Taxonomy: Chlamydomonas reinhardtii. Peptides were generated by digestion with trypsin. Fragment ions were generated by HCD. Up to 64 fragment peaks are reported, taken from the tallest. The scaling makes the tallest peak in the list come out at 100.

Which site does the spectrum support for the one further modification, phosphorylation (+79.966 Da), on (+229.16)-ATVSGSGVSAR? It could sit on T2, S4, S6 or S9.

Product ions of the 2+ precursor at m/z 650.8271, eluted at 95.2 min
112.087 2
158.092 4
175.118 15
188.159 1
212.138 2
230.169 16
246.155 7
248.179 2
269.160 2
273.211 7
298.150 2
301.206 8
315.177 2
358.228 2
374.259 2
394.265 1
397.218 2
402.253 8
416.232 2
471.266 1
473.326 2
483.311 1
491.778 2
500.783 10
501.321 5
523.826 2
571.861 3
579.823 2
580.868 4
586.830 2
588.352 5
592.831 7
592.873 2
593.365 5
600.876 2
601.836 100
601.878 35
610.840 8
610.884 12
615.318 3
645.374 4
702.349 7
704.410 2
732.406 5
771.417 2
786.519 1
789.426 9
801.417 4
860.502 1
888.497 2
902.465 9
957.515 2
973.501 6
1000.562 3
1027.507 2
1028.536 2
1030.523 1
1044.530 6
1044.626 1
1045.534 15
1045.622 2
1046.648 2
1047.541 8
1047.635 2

Ion evidence (b6 at 732.406, b7 at 789.426 and b8 at 888.497) fits S9, not S6. With the modification on S9 there is a fit to b4 at 588.352, b6 at 732.406 and b7 at 789.426; with it on S4 there is not. Take b2 at 402.253, b6 at 732.406 and b7 at 789.426: this evidence fits S9 and not T2. S9 is the modified position, so the peptide reads (+229.16)-ATVSGSGVS(+79.97)AR.

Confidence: 99%
Assignments: p-98^2 (601.84), intact tag (230.17), y1 (175.12), b7 (789.43), y10-98 (902.47), b2 (402.25), b1 (301.21), a1 (273.21), y8-98 (702.35), y2 (246.16), b6 (732.41), b3 (501.32), b4 (588.35), y9-98 (801.42), y1-17 (158.09), b5 (645.37), y7-98 (615.32), b9-98 (957.52), immonium R-17 (112.09), a3 (473.33), a6 (704.41), b7-18 (771.42), b8 (888.50), a2 (374.26), y3-98 (315.18), a8 (860.50), b3-18 (483.31), y5-98 (471.27)